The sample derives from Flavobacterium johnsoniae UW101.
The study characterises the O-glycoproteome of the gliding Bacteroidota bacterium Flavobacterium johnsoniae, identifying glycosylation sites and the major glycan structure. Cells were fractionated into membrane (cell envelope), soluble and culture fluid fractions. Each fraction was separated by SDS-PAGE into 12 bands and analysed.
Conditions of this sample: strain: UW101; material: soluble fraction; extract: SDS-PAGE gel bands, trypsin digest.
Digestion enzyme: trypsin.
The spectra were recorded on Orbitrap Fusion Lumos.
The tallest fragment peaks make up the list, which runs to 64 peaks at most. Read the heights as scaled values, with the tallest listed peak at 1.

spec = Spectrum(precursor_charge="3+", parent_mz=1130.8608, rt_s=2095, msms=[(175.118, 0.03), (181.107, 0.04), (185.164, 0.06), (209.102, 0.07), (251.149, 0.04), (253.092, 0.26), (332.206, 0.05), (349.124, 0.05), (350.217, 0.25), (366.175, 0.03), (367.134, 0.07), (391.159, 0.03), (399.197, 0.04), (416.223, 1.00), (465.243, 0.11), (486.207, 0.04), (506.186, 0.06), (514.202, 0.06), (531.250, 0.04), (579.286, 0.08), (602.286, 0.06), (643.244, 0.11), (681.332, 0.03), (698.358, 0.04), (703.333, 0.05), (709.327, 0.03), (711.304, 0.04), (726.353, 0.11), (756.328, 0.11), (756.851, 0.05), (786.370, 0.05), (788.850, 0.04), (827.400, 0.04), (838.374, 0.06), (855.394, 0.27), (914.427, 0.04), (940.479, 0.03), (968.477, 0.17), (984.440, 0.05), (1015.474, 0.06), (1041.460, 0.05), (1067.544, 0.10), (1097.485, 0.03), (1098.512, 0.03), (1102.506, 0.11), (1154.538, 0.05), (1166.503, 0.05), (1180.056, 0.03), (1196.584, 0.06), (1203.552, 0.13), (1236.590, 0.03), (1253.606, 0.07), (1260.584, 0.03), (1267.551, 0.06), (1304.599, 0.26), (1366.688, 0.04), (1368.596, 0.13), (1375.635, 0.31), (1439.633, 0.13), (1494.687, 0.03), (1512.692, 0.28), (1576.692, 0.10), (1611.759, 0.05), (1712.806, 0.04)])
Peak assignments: y1+ +R (175.118), y4+ +GPS (416.223), y5+ +D (531.250), y6+ +A (602.286), y7+ +T (703.333), y11+ (1166.503), y12+ +T (1267.551), y13+ +T (1368.596), y14+ +A (1439.633), y15+ +H (1576.692), y15++ (788.850), b3+ +VIH (350.217), b4+ +D (465.243), b5+ +N (579.286), b6+ +F (726.353), b7+ +E (855.394), b8+ +I (968.477), b9+ +V (1067.544), b10+ +E (1196.584), b11+ +G (1253.606), b12+ +L (1366.688), y4-NH3+ (399.197), y8-CH4SO+ (786.370), y9-CH4SO+ (914.427), y10-CH4SO+ (1015.474), y11-CH4SO+ (1102.506), y13-CH4SO+ (1304.599), y14-CH4SO+ (1375.635), y15-CH4SO+ (1512.692), y15-CH4SO++ (756.851), y16-CH4SO+ (1611.759), y17-CH4SO+ (1712.806), y23-NH3++ (1203.552), b3-H2O+ (332.206), b6-NH3+ (709.327), b11-NH3+ (1236.590), a2+ (185.164), a6+ (698.358), a7+ (827.400), a8+ (940.479), int. HA-CO (181.107), int. HA (209.102), int. IH (251.149), int. HD (253.092), int. IHD (366.175), int. HDN (367.134), int. NFE (391.159), int. DNFE (506.186), int. HDNF (514.202)
Putative IDs:
1. VIHDNFEIVEGLM[+15.9949]TTVHATTSTQM[+15.9949]TADGPSR | 99%
Matched intensity: 87%; Cleavages seen: 20 of 30; Protein's organism: Flavobacterium johnsoniae; Neutral mass: 3389.561 Da